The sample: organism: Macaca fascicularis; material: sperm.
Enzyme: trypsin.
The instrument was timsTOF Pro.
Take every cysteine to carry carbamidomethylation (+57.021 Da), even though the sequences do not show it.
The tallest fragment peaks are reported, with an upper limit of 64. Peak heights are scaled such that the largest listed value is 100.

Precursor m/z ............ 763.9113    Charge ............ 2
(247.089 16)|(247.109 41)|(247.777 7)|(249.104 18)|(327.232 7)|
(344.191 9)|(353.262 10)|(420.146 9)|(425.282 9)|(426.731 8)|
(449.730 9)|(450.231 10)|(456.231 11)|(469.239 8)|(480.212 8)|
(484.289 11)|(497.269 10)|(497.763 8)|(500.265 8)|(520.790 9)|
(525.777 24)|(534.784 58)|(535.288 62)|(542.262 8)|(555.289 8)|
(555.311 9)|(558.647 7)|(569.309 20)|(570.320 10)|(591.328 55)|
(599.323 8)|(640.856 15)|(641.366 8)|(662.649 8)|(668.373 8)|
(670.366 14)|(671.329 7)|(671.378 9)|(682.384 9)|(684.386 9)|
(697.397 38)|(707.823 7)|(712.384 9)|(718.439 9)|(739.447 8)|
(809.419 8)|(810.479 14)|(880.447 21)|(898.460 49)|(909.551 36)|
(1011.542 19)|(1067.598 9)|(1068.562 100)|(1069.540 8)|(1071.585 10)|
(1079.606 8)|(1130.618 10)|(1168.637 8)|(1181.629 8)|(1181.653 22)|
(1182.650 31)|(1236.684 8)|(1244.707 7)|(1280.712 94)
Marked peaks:
mz,ion
247.109,y(2)
449.730,b(8)²⁺
450.231,b(8)²⁺ 13C
497.269,b(9)-H2O²⁺
497.763,b(9)-NH3²⁺
500.265,b(4)
525.777,b(10)-H2O²⁺
534.784,b(10)²⁺
535.288,b(10)²⁺ 13C
591.328,b(11)²⁺
640.856,b(12)²⁺
809.419,b(7)-H2O
880.447,b(8)-H2O
898.460,b(8)
1011.542,b(9)
1068.562,b(10)
1181.653,b(11)
1182.650,b(11) 13C
1280.712,b(12)
Hits:
1. EEIKPVMALGIVPM (0.85)
PTMs: none; Bonds covered: 6 of 13; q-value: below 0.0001; Measured neutral mass: 1525.808 Da; Residues whose order the peaks leave open: E1-K4, P5-A8, P13-M14